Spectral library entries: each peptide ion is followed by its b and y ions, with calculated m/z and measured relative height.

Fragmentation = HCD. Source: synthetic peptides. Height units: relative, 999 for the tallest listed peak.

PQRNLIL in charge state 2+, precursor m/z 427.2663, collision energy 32
[609.347,999] b5
[305.177,709] b5(2+)
[496.263,400] b4
[248.635,260] b4(2+)
[756.473,200] y6
[722.431,180] b6
[132.102,160] y1
[628.414,70] y5
[245.186,50] y2
[361.719,50] b6(2+)
[382.220,40] b3
[226.119,30] b2

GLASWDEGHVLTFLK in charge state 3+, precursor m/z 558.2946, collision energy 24
[751.886,999] y13(2+)
[716.367,529] y12(2+)
[171.113,390] b2
[672.851,250] y11(2+)
[579.811,110] y10(2+)
[242.150,100] b3
[147.113,30] y1
[329.182,30] b4
[508.313,30] y4
[522.298,30] y9(2+)
[621.397,30] y5
[260.197,20] y2
[407.265,20] y3
[457.777,20] y8(2+)
[720.465,20] y6
[914.546,20] y8
[1158.615,20] y10
[1043.588,10] y9

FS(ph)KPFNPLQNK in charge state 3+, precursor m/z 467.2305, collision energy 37
[599.351,999] y5
[261.156,529] y2
[502.298,480] y4
[389.214,340] y3
[300.179,300] y5(2+)
[147.113,250] y1
[957.515,130] y8
[713.394,120] y6
[479.261,70] y8(2+)
[860.462,70] y7
[315.074,30] b2

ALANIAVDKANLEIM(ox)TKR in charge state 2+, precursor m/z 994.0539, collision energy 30
[370.208,999] b4
[175.119,549] y1
[483.293,549] b5
[1334.710,500] y11
[1504.815,500] y13
[1091.588,450] y9
[1219.683,400] y10
[554.330,350] b6
[185.128,300] b2
[752.911,300] y13(2+)
[901.993,300] y16(2+)
[1020.551,300] y8
[1433.778,300] y12
[866.475,250] y15(2+)
[256.166,200] b3
[653.398,200] b7
[768.425,200] b8
[793.424,200] y6
[809.453,200] y14(2+)
[967.557,200] b10
[551.297,150] y4
[404.262,100] y3
[610.345,100] y10(2+)
[717.393,100] y12(2+)
[906.508,100] y7
[1081.600,100] b11
[303.214,50] y2
[484.282,50] b10(2+)
[667.858,50] y11(2+)
[896.520,50] b9
[958.535,50] y17(2+)
[1617.899,50] y14

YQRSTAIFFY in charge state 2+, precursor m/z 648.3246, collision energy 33
[967.500,999] b8
[820.431,789] b7
[329.150,460] y2
[707.347,310] b6
[182.081,280] y1
[1114.568,130] b9
[448.230,40] b3
[354.177,30] b6(2+)
[410.719,30] b7(2+)
[636.310,30] b5
[1004.520,30] y8
[476.218,20] y3
[484.253,20] b8(2+)
[535.262,20] b4
[292.129,10] b2
[1132.579,10] y9

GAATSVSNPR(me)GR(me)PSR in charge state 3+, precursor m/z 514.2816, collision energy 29
[671.371,999] y12(2+)
[620.847,879] y11(2+)
[706.889,719] y13(2+)
[129.066,300] b2
[577.331,270] y10(2+)
[200.103,230] b3
[527.797,230] y9(2+)
[301.151,70] b4
[427.259,60] y7(2+)
[175.119,20] y1
[293.675,20] y5(2+)
[484.281,20] y8(2+)
[487.251,20] b6
[640.347,20] b13(2+)

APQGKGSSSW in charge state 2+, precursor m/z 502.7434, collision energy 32
[467.225,999] y9(2+)
[708.331,440] y7
[205.097,380] y1
[836.390,230] y8
[292.129,190] y2
[800.390,160] b9
[169.097,140] b2
[297.156,60] b3
[651.310,60] y6
[933.442,60] y9
[354.177,40] b4
[713.358,40] b8
[482.272,30] b5
[400.698,20] b9(2+)
[418.698,20] y8(2+)
[523.215,20] y5
[626.326,20] b7

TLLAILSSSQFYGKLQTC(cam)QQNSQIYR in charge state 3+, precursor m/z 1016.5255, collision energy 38
[215.139,999] b2
[328.223,589] b3
[175.119,430] y1
[399.260,390] b4
[1297.595,260] y10
[338.182,190] y2
[780.400,180] y6
[1425.654,180] y11
[908.458,160] y7
[1538.738,160] y12
[1196.548,130] y9
[666.357,120] y5
[512.344,100] b5
[1036.517,100] y8
[1723.854,90] y14
[579.325,70] y4
[451.266,60] y3

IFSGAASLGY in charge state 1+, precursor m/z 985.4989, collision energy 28
[634.320,999] b7
[547.287,980] b6
[476.250,611] b5
[747.404,481] b8
[510.256,296] y5
[352.187,259] y3
[439.219,259] y4
[804.425,259] b9
[239.103,240] y2
[725.346,222] y8
[261.160,204] b2
[348.192,166] b3
[638.314,130] y7
[405.213,92] b4
[581.293,92] y6
[182.081,74] y1
[872.415,55] y9

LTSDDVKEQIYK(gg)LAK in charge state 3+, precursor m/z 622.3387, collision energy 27
[825.938,999] y13(2+)
[876.462,470] y14(2+)
[215.139,220] b2
[782.422,120] y12(2+)
[667.396,100] y10(2+)
[147.113,80] y1
[736.435,80] y5
[617.861,70] y9(2+)
[724.909,70] y11(2+)
[1106.620,50] y8
[1234.715,40] y9
[218.150,30] y2
[573.372,30] y4
[849.519,30] y6
[977.578,30] y7
[331.234,20] y3

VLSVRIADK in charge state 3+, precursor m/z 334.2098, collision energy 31
[394.735,999] y7(2+)
[147.113,718] y1
[788.462,603] y7
[451.277,583] y8(2+)
[262.140,270] y2
[701.430,239] y6
[602.362,166] y5
[213.160,125] b2
[333.177,114] y3
[351.219,73] y6(2+)
[446.261,62] y4